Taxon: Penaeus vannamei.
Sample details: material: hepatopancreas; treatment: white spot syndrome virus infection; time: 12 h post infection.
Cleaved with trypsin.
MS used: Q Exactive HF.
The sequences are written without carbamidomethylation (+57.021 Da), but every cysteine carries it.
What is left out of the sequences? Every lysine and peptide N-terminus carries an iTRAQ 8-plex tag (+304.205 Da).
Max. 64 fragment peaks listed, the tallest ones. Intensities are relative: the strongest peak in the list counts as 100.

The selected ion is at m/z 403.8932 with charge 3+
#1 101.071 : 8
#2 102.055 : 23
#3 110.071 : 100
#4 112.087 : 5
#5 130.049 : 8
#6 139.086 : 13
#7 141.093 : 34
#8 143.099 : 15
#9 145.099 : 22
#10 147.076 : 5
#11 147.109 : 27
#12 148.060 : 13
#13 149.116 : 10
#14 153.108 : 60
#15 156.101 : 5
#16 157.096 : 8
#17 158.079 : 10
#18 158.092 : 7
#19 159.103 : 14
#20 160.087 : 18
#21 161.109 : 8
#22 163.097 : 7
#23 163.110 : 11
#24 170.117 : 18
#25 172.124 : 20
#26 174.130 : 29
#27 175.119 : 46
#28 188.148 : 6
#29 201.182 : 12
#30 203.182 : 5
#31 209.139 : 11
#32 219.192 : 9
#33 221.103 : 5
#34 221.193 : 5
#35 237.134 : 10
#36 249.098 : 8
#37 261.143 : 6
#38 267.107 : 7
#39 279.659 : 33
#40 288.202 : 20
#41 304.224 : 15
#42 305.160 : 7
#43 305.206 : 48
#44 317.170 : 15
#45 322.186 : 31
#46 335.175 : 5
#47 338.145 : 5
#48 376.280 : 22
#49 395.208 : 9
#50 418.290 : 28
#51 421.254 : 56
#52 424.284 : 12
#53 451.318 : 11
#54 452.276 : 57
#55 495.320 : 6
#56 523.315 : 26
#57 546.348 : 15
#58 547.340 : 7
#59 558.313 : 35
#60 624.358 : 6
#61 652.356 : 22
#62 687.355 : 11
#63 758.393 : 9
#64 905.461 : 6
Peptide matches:
1. FAEHVFR (firm, 99%)
Mods: only the fixed ones | Formula: C50[13C]7H84N15[15N]O13 | Theoretical neutral mass: 1208.6609 Da | Error: -2.6 ppm | Bonds covered: 6 of 6 | Organism: Penaeus vannamei | Order not shown by the fragments: none
Labelled peaks: 175.119 = y1, 322.186 = y2, 421.254 = y3, 558.313 = y4, 279.659 = y4^2, 687.355 = y5, 758.393 = y6, 452.276 = b1, 523.315 = b2, 652.356 = b3, 395.208 = b4^2, 158.092 = y1-NH3, 305.160 = y2-NH3, 335.175 = y5-H2O^2, 424.284 = a1, 495.320 = a2, 624.358 = a3, 209.139 = HV-CO internal, 237.134 = HV internal, 249.098 = EH-H2O internal, 267.107 = EH internal, 338.145 = AEH internal, 102.055 = imm(E), 110.071 = imm(H), 112.087 = imm(R-NH3)